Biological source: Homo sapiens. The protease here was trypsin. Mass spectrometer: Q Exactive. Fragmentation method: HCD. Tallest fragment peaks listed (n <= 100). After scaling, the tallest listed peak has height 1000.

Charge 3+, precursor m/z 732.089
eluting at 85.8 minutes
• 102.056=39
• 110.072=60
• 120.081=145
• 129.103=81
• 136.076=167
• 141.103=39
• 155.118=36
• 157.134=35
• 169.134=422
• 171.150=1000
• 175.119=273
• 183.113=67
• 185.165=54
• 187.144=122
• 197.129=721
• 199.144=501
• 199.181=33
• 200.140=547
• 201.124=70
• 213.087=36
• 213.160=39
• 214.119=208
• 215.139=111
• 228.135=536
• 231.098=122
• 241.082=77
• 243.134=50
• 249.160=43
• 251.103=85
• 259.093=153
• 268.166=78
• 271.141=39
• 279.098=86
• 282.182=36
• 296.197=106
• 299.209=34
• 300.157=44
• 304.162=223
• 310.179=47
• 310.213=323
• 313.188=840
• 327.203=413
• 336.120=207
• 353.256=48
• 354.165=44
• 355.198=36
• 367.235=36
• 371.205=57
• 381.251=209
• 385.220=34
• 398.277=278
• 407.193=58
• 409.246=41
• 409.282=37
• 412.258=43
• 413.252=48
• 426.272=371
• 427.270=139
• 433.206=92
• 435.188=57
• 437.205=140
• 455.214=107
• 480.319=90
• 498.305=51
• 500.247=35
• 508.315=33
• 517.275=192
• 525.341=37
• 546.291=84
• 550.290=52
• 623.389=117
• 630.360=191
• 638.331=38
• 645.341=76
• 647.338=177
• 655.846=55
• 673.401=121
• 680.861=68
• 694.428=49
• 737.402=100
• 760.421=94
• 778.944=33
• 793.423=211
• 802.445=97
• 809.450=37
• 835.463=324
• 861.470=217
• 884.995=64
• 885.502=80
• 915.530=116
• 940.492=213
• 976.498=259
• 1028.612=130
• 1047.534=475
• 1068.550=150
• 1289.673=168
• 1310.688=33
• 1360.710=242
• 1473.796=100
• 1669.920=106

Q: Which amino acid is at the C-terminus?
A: R (arginine).

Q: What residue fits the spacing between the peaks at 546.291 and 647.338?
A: A gap of 101.047 fits threonine (T), residue mass 101.048.

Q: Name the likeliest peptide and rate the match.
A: VVNIVPVIAK[+114.0429]ADTLTLEER
Confidence: 0.99

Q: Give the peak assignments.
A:
102.056	imm E
171.150	a2
175.119	y1
199.144	b2
296.197	internal-VPV
304.162	y2
310.213	internal-IVP
313.188	b3
327.203	internal-VNI
381.251	internal-PVIA
385.220	internal-AK[+114.0429]A
398.277	a4
409.246	b4-NH3
409.282	internal-IVPV
426.272	b4
427.270	internal-IAK[+114.0429]
433.206	y3
498.305	internal-IAK[+114.0429]A
500.247	internal-AK[+114.0429]AD
508.315	b5-NH3
525.341	b5
546.291	y4
623.389	internal-PVIAK[+114.0429]
645.341	y10(2+)
647.338	y5
680.861	y11(2+)
694.428	internal-PVIAK[+114.0429]A
737.402	y12(2+)
760.421	y6
835.463	y14(2+)
861.470	y7
884.995	y15(2+)
885.502	y15(2+) iso1
976.498	y8
1047.534	y9
1289.673	y10
1360.710	y11
1473.796	y12
1669.920	y14